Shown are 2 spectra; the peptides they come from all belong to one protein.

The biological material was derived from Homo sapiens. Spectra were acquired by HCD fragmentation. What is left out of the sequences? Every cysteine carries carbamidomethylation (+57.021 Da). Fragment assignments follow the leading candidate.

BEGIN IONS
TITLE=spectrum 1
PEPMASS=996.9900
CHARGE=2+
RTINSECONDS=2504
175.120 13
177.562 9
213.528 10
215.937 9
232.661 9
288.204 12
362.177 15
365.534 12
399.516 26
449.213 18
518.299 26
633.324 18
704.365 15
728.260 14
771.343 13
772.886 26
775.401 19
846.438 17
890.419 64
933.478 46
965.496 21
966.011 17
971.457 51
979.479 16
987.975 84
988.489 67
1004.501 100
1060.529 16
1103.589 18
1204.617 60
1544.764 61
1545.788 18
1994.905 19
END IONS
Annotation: 175.120 y1, 288.204 y2, 362.177 b3, 449.213 b4, 518.299 y4, 633.324 y5, 704.365 y6, 771.343 b8-H2O, 772.886 y16++, 775.401 y7, 846.438 y8, 933.478 y9, 971.457 b10-H2O, 987.975 precursor-H2O++, 988.489 precursor-NH3++, 1004.501 y10, 1103.589 y11, 1204.617 y12, 1544.764 y16
Call: LTM(ox)SPDGATVASAAADETLR
Probability: 99%

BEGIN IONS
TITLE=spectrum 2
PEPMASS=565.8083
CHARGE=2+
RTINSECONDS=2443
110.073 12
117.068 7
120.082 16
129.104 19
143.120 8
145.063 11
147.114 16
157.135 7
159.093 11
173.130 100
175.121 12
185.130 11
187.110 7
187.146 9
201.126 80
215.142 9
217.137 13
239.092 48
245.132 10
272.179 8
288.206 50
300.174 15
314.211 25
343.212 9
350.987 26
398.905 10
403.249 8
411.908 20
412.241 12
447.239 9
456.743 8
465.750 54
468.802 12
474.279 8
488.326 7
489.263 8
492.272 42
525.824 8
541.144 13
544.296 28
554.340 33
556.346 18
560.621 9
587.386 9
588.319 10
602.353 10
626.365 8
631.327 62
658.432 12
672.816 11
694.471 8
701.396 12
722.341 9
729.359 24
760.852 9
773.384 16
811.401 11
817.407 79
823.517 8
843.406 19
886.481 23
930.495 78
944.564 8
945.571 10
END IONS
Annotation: 110.073 H immonium, 129.104 y1-H2O, 147.114 y1, 159.093 W immonium, 173.130 a2, 201.126 b2, 272.179 internal-LW-CO, 300.174 internal-LW, 314.211 b3, 447.239 y3, 456.743 y7-H2O++, 465.750 y7++, 544.296 y4, 631.327 y5, 817.407 y6, 930.495 y7
Call: SILWSPHYK
Probability: 99%

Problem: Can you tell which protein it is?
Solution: Cell division cycle protein 20 homolog (CDC20, Q12834).

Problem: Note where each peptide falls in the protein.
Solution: SILWSPHYK (404-412), LTMSPDGATVASAAADETLR (449-468).

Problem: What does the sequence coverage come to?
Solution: Covered: 29 of 499 residues = 6%.